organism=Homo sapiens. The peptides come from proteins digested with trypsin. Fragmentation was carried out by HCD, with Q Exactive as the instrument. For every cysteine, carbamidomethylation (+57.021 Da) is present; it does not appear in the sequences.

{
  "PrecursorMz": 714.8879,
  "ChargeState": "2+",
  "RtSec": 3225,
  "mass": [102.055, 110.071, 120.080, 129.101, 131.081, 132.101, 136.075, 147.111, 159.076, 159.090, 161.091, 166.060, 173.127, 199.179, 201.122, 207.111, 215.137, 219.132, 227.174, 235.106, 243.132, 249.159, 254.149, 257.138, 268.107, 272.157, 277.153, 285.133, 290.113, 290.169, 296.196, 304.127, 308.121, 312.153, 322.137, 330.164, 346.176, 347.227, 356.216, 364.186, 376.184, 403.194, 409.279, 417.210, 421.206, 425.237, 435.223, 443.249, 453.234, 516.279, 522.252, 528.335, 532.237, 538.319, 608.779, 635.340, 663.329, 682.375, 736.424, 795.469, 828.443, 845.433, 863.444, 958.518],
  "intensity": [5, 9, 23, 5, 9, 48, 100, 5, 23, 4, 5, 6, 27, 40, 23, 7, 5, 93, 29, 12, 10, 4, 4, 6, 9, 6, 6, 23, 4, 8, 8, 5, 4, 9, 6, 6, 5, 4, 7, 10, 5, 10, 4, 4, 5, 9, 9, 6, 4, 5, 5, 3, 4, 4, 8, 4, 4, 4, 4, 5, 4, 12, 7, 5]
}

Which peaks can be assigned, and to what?
imm. E = 102.055, int(AS-CO) = 131.081, y1 = 132.101, imm. Y = 136.075, int(AS) = 159.076, a2 = 199.179, y2-H2O = 201.122, int(YA-CO) = 207.111, int(LE-CO) = 215.137, y2 = 219.132, b2 = 227.174, int(YA) = 235.106, int(LE) = 243.132, int(LY-CO) = 249.159, y3-H2O = 272.157, int(LY) = 277.153, int(GYS-H2O) = 290.113, y3 = 290.169, int(YAS-H2O) = 304.127, int(GYS) = 308.121, int(LES-H2O) = 312.153, int(YAS) = 322.137, int(LES) = 330.164, int(YSL-H2O) = 346.176, b3 = 356.216, int(YSL) = 364.186, int(SLGY) = 421.206, b4-H2O = 425.237, y4-H2O = 435.223, b4 = 443.249, y4 = 453.234, b5-H2O = 538.319, y6-H2O = 635.340, b8-H2O = 845.433, b8 = 863.444, b9-H2O = 958.518

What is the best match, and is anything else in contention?
LLESLGYSLYASL
Confidence in the match: 99%
Could also be: none

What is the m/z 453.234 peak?
The m/z 453.234 peak is y4, meaning the last 4 residues (YASL), charge 1+.

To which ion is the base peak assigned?
You are looking at imm. Y at m/z 136.075, which corresponds to the immonium ion of tyrosine.

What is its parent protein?
Multifunctional protein CAD (CAD, P27708), residues 1334 to 1346.

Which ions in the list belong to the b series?
b2, b3, b4 and b8.